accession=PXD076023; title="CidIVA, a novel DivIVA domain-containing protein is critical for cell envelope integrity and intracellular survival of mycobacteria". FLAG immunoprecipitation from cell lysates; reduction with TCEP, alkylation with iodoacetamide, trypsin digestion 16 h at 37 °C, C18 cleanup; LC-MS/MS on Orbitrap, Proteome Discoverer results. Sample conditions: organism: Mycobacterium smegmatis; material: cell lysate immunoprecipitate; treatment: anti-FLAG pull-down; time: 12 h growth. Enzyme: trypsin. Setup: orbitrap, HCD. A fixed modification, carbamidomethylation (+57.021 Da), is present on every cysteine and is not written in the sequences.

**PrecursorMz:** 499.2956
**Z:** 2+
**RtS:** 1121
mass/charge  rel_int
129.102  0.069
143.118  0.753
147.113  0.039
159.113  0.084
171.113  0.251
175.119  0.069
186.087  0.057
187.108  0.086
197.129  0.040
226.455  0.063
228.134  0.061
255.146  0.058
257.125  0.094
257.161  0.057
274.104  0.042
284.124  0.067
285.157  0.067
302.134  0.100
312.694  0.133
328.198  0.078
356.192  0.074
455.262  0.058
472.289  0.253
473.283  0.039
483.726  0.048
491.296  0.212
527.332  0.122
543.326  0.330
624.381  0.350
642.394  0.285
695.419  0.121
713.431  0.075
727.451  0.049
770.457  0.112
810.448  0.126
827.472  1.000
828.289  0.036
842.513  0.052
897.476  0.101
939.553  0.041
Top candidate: AVGGAVAPISR, highly likely
Modified residues: none | Molecular formula: C43H76N14O13 | Calculated mass: 996.5716 Da | Precursor mass error: +5.0 ppm | Explained intensity: 75% | Backbone bonds with an ion: 7 of 10
What each peak is:
143.118,a2
171.113,b2
175.119,y1
186.087,int GGA
228.134,b3
257.161,a4
285.157,b4
312.694,y6-H2O++
328.198,a5
356.192,b5
455.262,b6
472.289,y4
543.326,y5
624.381,y6-H2O
642.394,y6
695.419,y7-H2O
713.431,y7
770.457,y8
810.448,y9-NH3
827.472,y9